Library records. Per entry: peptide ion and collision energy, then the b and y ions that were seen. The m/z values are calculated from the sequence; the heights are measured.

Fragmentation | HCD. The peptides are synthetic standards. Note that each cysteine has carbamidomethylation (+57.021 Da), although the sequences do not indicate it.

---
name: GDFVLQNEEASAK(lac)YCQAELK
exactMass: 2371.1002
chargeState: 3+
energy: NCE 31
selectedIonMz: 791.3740
mz_values: [147.113, 173.056, 260.197, 320.124, 389.239, 419.193, 460.277, 532.277, 588.335, 591.795, 660.335, 670.829, 731.346, 774.378, 799.872, 903.421, 1032.463, 1103.500, 1261.570]
intensity_values: [87, 89, 52, 100, 27, 62, 17, 47, 13, 2, 10, 4, 24, 6, 3, 30, 4, 10, 10]
annotation: ["y1+", "b2+", "y2+", "b3+", "y3+", "b4+", "y4+", "b5+", "y5+", "y9++", "b6+", "y11++", "b13++", "b7+", "y13++", "b8+", "b9+", "b10+", "b12+"]

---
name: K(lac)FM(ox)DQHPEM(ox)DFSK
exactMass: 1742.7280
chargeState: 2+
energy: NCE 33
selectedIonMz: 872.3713
mz_values: [147.113, 234.145, 348.192, 381.213, 495.227, 496.240, 610.254, 643.276, 682.268, 738.313, 772.313, 772.318, 869.371, 875.372, 1006.430, 1249.515, 1396.551]
intensity_values: [31, 42, 52, 50, 18, 21, 19, 10, 12, 12, 13, 13, 100, 47, 24, 14, 12]
annotation: ["y1+", "y2+", "b2+", "y3+", "b3+", "y4+", "b4+", "y5+", "b10++", "b5+", "y12++", "y6+", "y7+", "b6+", "y8+", "y10+", "y11+"]

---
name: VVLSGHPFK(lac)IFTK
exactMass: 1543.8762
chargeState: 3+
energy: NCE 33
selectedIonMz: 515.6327
mz_values: [147.113, 199.144, 248.160, 395.229, 476.779, 508.313, 545.308, 573.819, 617.335, 673.877, 708.429, 723.411, 855.497, 952.550, 1146.631, 1233.663]
intensity_values: [14, 28, 16, 11, 8, 10, 7, 7, 17, 29, 5, 9, 6, 100, 2, 4]
annotation: ["y1+", "b2+", "y2+", "y3+", "y7++", "y4+", "y8++", "y9++", "y10++", "y11++", "y5+", "y12++", "y6+", "y7+", "y9+", "y10+"]

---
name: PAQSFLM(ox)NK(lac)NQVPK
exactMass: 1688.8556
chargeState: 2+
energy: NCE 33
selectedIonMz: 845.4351
mz_values: [147.113, 169.097, 244.166, 297.156, 343.234, 384.188, 471.293, 531.256, 585.336, 644.340, 785.452, 791.376, 899.495, 905.419, 1046.530, 1159.614, 1306.682]
intensity_values: [27, 26, 100, 51, 8, 14, 5, 7, 7, 4, 5, 4, 9, 5, 7, 4, 3]
annotation: ["y1+", "b2+", "y2+", "b3+", "y3+", "b4+", "y4+", "b5+", "y5+", "b6+", "y6+", "b7+", "y7+", "b8+", "y8+", "y9+", "y10+"]

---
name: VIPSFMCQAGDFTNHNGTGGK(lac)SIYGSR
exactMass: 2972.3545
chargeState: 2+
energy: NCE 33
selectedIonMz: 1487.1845
mz_values: [175.119, 319.172, 482.236, 682.352, 939.489, 996.511, 1097.559, 1154.580, 1268.623, 1405.682, 1519.725, 1620.772, 1767.841]
intensity_values: [34, 59, 60, 52, 58, 67, 31, 74, 100, 79, 55, 39, 39]
annotation: ["y1+", "y3+", "y4+", "y6+", "y8+", "y9+", "y10+", "y11+", "y12+", "y13+", "y14+", "y15+", "y16+"]

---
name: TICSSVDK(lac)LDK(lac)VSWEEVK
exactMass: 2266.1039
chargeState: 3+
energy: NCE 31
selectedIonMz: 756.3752
mz_values: [147.113, 188.116, 215.139, 246.181, 345.676, 375.224, 389.193, 462.202, 504.266, 538.785, 549.234, 690.346, 745.874, 777.378, 876.446, 903.462, 1061.006, 1076.529, 1076.562, 1191.589, 1304.673, 1504.789, 1619.816]
intensity_values: [19, 1, 33, 15, 1, 8, 1, 2, 27, 1, 1, 25, 1, 100, 68, 2, 1, 1, 8, 62, 6, 4, 1]
annotation: ["y1+", "y3++", "b2+", "y2+", "y5++", "y3+", "y6++", "b4+", "y4+", "y8++", "b5+", "y5+", "b12++", "y6+", "y7+", "y14++", "b17++", "b9+", "y8+", "y9+", "y10+", "y11+", "y12+"]

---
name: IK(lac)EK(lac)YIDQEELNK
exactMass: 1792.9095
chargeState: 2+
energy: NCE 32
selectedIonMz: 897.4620
mz_values: [147.113, 261.156, 314.207, 374.240, 443.250, 503.282, 517.774, 632.325, 643.366, 646.324, 676.341, 760.384, 806.429, 840.920, 875.411, 919.513, 988.495, 1151.558, 1291.642, 1351.674, 1480.717]
intensity_values: [46, 23, 100, 30, 42, 27, 5, 7, 12, 4, 17, 25, 6, 10, 33, 9, 28, 25, 13, 16, 19]
annotation: ["y1+", "y2+", "b2+", "y3+", "b3+", "y4+", "b7++", "y5+", "b4+", "b9++", "y10++", "y6+", "b5+", "y12++", "y7+", "b6+", "y8+", "y9+", "b9+", "y10+", "y11+"]

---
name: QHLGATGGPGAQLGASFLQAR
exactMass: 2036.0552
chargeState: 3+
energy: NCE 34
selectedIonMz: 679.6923
mz_values: [175.119, 244.153, 246.156, 266.125, 361.203, 361.683, 374.215, 379.209, 410.209, 436.230, 438.720, 474.238, 487.299, 507.267, 538.268, 581.322, 594.810, 608.315, 623.320, 634.367, 658.359, 665.337, 721.399, 722.358, 792.436, 819.411, 832.431, 849.458, 876.432, 947.469, 962.542, 1075.528, 1090.600, 1161.637, 1218.659]
intensity_values: [8, 1, 4, 4, 1, 1, 6, 5, 4, 1, 13, 8, 11, 4, 4, 1, 2, 3, 1, 12, 1, 3, 28, 19, 19, 2, 3, 100, 13, 14, 36, 8, 10, 2, 2]
annotation: ["y1+", "y4++", "y2+", "b2+", "y6++", "b8++", "y3+", "b3+", "b9++", "b4+", "b10++", "b11++", "y4+", "b5+", "b12++", "y11++", "b13++", "b6+", "b14++", "y5+", "y13++", "b7+", "y6+", "b8+", "y7+", "b9+", "b18++", "y8+", "b10+", "b11+", "y9+", "b12+", "y10+", "y11+", "y12+"]

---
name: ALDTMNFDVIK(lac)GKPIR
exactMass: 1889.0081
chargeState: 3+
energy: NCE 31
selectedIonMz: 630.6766
mz_values: [175.119, 185.128, 288.203, 300.155, 385.256, 385.748, 401.203, 442.290, 491.824, 513.351, 532.244, 549.338, 570.372, 622.872, 646.286, 679.893, 689.340, 745.413, 770.488, 793.355, 795.937, 801.913, 853.451, 883.572, 909.993, 982.641, 1097.668, 1244.736, 1358.779, 1489.820]
intensity_values: [32, 100, 7, 26, 74, 10, 18, 17, 10, 10, 1, 22, 62, 21, 1, 56, 1, 29, 51, 1, 25, 2, 66, 45, 1, 24, 34, 19, 10, 5]
annotation: ["y1+", "b2+", "y2+", "b3+", "y3+", "y6++", "b4+", "y7++", "y8++", "y4+", "b5+", "y9++", "y5+", "y10++", "b6+", "y11++", "b12++", "y12++", "y6+", "b7+", "y13++", "b14++", "y14++", "y7+", "y15++", "y8+", "y9+", "y10+", "y11+", "y12+"]